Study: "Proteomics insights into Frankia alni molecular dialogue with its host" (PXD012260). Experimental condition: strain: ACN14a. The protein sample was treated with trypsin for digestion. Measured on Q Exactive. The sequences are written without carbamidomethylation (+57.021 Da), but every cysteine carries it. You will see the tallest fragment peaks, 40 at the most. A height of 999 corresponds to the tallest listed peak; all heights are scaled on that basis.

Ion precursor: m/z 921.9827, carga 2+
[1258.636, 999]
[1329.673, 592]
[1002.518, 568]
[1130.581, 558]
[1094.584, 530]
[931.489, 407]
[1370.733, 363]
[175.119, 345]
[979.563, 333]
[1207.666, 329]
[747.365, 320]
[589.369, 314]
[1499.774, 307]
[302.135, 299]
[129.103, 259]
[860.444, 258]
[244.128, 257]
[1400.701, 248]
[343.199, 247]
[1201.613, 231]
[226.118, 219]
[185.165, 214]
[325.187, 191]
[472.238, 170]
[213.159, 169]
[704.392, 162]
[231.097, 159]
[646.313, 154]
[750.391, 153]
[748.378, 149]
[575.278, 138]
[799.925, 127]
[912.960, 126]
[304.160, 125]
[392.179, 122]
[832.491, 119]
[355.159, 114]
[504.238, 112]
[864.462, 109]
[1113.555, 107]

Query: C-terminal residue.
R = arginine.

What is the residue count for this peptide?
Number of residues: 19.

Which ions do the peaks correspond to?
ion	m/z
y13	1258.636
y14	1329.673
y10	1002.518
y11	1130.581
y9	931.489
y1	175.119
y7	747.365
internal TEA	302.135
y8	860.444
internal TAA	244.128
y15	1400.701
y12	1201.613
internal TAA-H2O	226.118
a2	185.165
b2	213.159
internal TE	231.097
y6	646.313
y5	575.278
y2	304.160
y4	504.238
y11-NH3	1113.555

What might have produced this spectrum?
1. LVTEAAGAQAALTAAAEER [confident]